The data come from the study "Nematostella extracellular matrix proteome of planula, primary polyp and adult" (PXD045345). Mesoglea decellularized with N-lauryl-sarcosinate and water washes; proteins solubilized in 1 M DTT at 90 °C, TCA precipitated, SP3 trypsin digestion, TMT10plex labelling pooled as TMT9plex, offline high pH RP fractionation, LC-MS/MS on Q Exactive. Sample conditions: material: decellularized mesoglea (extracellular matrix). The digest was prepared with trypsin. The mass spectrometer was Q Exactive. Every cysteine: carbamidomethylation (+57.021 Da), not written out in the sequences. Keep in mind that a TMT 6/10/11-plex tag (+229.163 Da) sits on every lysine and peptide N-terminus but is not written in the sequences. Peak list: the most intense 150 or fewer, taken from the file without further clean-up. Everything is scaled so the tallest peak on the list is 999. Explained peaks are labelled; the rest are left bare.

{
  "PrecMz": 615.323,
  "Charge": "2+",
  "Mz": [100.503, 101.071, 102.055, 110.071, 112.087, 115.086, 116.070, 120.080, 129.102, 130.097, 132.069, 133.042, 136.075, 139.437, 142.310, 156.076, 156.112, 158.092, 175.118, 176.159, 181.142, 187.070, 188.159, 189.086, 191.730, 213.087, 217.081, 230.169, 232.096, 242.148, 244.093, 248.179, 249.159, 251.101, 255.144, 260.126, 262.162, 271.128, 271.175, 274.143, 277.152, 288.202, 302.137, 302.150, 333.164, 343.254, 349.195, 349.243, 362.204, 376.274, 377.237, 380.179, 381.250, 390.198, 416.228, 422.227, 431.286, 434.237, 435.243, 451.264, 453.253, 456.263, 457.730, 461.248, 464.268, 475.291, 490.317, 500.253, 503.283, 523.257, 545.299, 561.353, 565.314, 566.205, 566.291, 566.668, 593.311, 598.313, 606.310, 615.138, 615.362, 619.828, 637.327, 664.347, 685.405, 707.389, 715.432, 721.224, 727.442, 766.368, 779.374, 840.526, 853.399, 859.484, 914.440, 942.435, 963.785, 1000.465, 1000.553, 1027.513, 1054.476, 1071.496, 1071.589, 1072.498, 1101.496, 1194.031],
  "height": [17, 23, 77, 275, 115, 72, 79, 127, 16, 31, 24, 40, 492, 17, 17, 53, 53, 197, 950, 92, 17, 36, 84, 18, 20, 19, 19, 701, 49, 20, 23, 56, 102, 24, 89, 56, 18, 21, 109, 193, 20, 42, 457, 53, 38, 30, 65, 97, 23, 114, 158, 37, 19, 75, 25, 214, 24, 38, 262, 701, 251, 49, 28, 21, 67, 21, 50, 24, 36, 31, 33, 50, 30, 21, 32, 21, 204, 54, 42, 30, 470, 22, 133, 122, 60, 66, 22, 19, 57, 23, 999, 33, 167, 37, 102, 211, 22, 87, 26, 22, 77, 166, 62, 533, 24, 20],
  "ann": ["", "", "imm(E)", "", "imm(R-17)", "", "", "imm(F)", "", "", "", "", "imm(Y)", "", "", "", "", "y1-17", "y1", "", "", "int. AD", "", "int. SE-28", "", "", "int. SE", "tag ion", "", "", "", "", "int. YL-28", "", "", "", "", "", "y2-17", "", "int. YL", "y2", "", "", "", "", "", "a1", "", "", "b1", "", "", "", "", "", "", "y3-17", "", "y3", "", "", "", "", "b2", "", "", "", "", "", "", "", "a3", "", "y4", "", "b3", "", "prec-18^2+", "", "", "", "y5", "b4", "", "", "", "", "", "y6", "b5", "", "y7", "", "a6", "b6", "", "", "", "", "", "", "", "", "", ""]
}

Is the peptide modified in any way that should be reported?
No, none to report.

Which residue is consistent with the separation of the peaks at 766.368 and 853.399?
A gap of 87.031 fits serine (S), residue mass 87.032.

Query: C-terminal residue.
The residue is arginine (R).

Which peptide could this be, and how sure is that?
FSEADYLR
Confidence: 0.99

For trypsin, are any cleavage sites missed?
Zero.

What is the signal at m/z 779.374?
The m/z 779.374 peak is b5, meaning the first 5 residues (FSEAD), charge 1+.

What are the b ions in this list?
b1, b2, b3, b4, b5 and b6.

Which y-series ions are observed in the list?
y1, y2, y3, y4, y5, y6 and y7.